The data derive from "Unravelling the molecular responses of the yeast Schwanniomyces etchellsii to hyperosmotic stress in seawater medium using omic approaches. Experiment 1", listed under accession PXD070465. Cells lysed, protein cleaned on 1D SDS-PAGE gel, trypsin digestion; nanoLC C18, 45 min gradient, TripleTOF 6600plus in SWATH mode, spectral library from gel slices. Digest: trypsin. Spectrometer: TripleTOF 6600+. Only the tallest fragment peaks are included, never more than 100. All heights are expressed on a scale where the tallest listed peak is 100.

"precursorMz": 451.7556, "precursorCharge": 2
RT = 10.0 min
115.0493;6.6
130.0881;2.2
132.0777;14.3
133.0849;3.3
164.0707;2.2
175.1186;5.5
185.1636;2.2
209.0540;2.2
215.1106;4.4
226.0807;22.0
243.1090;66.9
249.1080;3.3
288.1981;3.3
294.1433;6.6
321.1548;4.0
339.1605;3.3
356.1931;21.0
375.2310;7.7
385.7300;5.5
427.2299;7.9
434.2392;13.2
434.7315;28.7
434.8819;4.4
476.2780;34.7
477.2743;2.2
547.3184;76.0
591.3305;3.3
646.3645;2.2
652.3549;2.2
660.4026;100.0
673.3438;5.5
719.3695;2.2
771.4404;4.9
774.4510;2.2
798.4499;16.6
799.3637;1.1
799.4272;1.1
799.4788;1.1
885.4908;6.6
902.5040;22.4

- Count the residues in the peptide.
  Its length is 8 residues.

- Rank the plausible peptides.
  #1 NQLATSIR 99%

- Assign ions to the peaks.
  y1 +R 175.12
y2 +I 288.20
y3 +S 375.23
y4 +T 476.28
y5 +A 547.32
y6 +L 660.40
b2 +NQ 243.11
b3 +L 356.19
b4 +A 427.23
y7-NH3 771.44
y7-H2O^2+ 385.73
b2-NH3 226.08
b3-NH3 339.16
a2 215.11
prec 902.50

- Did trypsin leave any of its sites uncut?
  Missed cleavages: none.

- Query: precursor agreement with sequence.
  Calculation gives m/z 451.7563, hence an error of -1.6 ppm.

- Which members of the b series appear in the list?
  b2, b3 and b4.

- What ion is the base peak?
  Peak m/z 660.4026 -> y6: the last 6 residues (LATSIR), charge 1+.